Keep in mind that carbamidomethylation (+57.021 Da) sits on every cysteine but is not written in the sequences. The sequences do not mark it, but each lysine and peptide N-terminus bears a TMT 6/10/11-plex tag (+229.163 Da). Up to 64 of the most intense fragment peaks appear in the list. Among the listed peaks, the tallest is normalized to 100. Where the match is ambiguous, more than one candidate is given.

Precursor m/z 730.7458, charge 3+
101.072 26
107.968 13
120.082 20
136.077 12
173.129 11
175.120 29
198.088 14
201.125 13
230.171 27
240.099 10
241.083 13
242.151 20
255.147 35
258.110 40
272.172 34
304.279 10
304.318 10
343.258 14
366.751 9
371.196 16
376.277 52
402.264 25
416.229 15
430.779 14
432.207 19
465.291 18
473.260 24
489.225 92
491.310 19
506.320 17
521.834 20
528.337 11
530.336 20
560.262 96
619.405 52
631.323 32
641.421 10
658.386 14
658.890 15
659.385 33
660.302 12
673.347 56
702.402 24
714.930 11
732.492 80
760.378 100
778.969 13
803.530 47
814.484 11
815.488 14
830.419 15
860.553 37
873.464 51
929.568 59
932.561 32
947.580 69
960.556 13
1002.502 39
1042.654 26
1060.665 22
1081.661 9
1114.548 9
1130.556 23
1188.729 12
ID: LYLLAGSLQELSLAGCPR
Probability: 99%
Formula: C95[13C]4H165N24[15N]O28S
Calculated monoisotopic mass: 2189.2081 Da
Explained intensity: 67%
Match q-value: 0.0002
Observed mass: 2189.216 Da
Residues the ladder does not order: none
Fragment assignments: 101.072 Q immonium, 136.077 Y immonium, 173.129 SL-CO internal, 175.120 y1, 201.125 SL internal, 230.171 intact tag, 240.099 QE-H2O internal, 242.151 LQ internal, 255.147 y2-NH3, 258.110 QE internal, 272.172 y2, 343.258 b1, 371.196 LQE internal, 432.207 y3, 489.225 y4, 506.320 b2, 560.262 y5, 619.405 b3, 673.347 y6, 732.492 b4, 760.378 y7, 803.530 b5, 860.553 b6, 873.464 y8, 929.568 b7-H2O, 947.580 b7, 1002.502 y9, 1042.654 b8-H2O, 1060.665 b8, 1130.556 y10, 1188.729 b9

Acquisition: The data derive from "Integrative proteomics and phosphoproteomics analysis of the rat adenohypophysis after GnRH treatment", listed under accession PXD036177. The analysed material came from Rattus norvegicus. Sample conditions: material: adenohypophysis; multiplexed conditions: negative control and GnRH (gonadorelin) treated. enzyme=trypsin. The mass spectrometer used was Q Exactive HF, with HCD as the fragmentation method.